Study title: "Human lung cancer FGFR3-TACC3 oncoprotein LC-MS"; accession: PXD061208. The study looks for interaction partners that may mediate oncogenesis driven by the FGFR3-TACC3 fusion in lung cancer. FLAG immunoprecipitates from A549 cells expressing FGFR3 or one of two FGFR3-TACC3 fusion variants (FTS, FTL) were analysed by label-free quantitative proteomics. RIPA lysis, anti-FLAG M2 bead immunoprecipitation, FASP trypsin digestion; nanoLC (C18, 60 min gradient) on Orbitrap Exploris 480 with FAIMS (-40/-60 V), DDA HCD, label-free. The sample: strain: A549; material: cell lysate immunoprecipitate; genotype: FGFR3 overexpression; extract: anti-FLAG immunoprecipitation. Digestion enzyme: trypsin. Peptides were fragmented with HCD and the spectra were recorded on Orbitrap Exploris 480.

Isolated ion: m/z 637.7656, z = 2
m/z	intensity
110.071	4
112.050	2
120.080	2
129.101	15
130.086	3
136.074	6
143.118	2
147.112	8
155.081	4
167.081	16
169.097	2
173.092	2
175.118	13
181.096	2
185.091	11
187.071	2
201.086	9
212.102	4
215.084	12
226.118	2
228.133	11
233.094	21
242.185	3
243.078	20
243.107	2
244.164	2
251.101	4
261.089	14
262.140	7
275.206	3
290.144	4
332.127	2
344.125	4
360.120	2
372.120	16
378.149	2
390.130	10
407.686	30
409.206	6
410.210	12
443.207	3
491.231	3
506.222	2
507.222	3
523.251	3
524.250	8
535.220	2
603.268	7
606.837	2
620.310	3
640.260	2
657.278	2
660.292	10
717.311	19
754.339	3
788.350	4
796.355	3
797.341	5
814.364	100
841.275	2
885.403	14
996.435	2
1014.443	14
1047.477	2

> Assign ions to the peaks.
814.364 -> y8; 407.686 -> y8(2+); 233.094 -> a2; 243.078 -> b2-H2O; 717.311 -> y7; 167.081 -> internal PS-H2O; 372.120 -> b3-H2O; 885.403 -> y9; 261.089 -> b2; 1014.443 -> y10; 175.118 -> y1; 185.091 -> internal PS; 390.130 -> b3; 660.292 -> y6; 201.086 -> internal EA; 603.268 -> y5; 797.341 -> y8-NH3; 155.081 -> internal PG; 290.144 -> y2; 212.102 -> internal PGG; 796.355 -> y8-H2O; 443.207 -> y9(2+); 996.435 -> y10-H2O; 226.118 -> internal APG; 332.127 -> internal MEA; 173.092 -> internal EA-CO; 506.222 -> y4; 169.097 -> internal AP

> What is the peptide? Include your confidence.
EMEAPGGPSEDR
Estimated probability: 0.99

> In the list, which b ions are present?
b2 and b3.